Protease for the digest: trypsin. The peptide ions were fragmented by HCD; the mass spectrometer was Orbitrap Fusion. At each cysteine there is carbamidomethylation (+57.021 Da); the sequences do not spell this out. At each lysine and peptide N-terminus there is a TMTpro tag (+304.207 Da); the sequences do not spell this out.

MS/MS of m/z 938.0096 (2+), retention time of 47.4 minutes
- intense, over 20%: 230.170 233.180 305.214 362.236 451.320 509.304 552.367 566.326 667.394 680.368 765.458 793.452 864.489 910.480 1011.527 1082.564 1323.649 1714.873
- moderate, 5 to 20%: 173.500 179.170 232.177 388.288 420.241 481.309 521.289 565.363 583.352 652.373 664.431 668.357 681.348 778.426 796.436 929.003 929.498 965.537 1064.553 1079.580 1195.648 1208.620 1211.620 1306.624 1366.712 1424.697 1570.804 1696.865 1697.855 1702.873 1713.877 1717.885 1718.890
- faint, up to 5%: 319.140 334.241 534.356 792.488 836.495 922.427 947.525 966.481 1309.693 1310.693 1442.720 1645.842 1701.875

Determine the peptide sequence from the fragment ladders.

Precursor m/z 938.0096 at 2+ works out to 1874.005 Da neutral mass.

Reading from the C-terminal end, the y series starts at water plus a proton (19.018):
y1 451.320: +432.302 = K(+304.21)
y2 552.367: +101.047 = T
y3 667.394: +115.027 = D
y4 796.436: +129.042 = E
y5 910.480: +114.044 = N
y6 1011.527: +101.047 = T
y7 1082.564: +71.037 = A
y8 1195.648: +113.084 = L/I
y9 1309.693: +114.045 = N
y10 1366.712: +57.019 = G
Step from the final y ion to the whole peptide (MH+): 508.30 = maybe F + G, after taking off the terminal +304.21; order not shown

b series, reading in from the N-terminus, initial value a proton (1.007):
b1 362.236: +361.229 = G with the terminal +304.21
b2 509.304: +147.068 = F
b3 566.326: +57.022 = G
b4 680.368: +114.042 = N
b5 793.452: +113.084 = L/I
b6 864.489: +71.037 = A
b7 965.537: +101.048 = T
b8 1079.580: +114.043 = N
b9 1208.620: +129.040 = E
b10 1323.649: +115.029 = D
b11 1424.697: +101.048 = T
Beyond the last b ion, up to the whole peptide (MH+, less water): 432.30 = K(+304.21)

Record: peptide GFGNIATNEDTK, matched; mass 1874.003 Da, calculated. The steps do not tell L from I, so the letters chosen there are not shown by the ladders.

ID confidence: very high
Fragment annotation: y2 at 552.367 | b4 at 680.368 | b5 at 793.452 | y1 at 451.320 | b1 at 362.236 | b6 at 864.489 | whole tag at 305.214 | y7 at 1082.564 | a5 at 765.458 | y3 at 667.394 | y6 at 1011.527 | b2 at 509.304 | y5 at 910.480 | b10 at 1323.649 | b3 at 566.326 | b7 at 965.537 | precursor-NH3++ at 929.498 | a2 at 481.309 | b8 at 1079.580 | a4 at 652.373 | y4 at 796.436 | precursor-H2O++ at 929.003 | b9 at 1208.620 | y8 at 1195.648 | y7-H2O at 1064.553 | y4-H2O at 778.426 | y10 at 1366.712 | b11 at 1424.697 | b10-NH3 at 1306.624 | a6 at 836.495 | a1 at 334.241 | y2-H2O at 534.356 | y9 isotope at 1310.693 | y9 at 1309.693 | internal-FGN at 319.140 | b7-H2O at 947.525